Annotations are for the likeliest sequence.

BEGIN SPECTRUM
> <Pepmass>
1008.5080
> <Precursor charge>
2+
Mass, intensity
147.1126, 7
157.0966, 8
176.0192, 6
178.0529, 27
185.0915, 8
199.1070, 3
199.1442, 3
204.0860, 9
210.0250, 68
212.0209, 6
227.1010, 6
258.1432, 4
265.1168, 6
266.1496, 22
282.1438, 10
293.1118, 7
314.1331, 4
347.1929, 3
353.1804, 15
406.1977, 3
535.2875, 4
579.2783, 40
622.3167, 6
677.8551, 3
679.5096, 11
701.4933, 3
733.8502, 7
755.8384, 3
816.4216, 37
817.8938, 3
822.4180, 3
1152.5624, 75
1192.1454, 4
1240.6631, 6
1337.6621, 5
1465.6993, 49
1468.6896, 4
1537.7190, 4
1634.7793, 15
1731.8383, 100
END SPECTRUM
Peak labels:
m/z 147.11: y1
m/z 347.19: y3
m/z 622.32: y5
m/z 1152.56: y10
m/z 1465.70: y13
m/z 199.14: b2
m/z 258.14: y2-H2O
m/z 266.15: internal-PPA
m/z 282.14: internal-SPP
m/z 314.13: internal-PTD
m/z 353.18: internal-SPPA
m/z 579.28: internal-PPAPTD
Match: VVSPPAPTDPSFAQFQAEK (75%)
Neutral mass: 2015.001 Da

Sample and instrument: Sampled organism(s): Homo sapiens. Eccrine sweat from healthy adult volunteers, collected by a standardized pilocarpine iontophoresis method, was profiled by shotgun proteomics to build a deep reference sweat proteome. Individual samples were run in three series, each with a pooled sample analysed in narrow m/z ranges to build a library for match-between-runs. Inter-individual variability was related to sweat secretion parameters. Experimental condition: material: eccrine sweat; clinical group: healthy. For digestion, trypsin was used. Instrument for these spectra: Q Exactive Plus. Charge deconvolution was applied to those fragments whose charge was readable.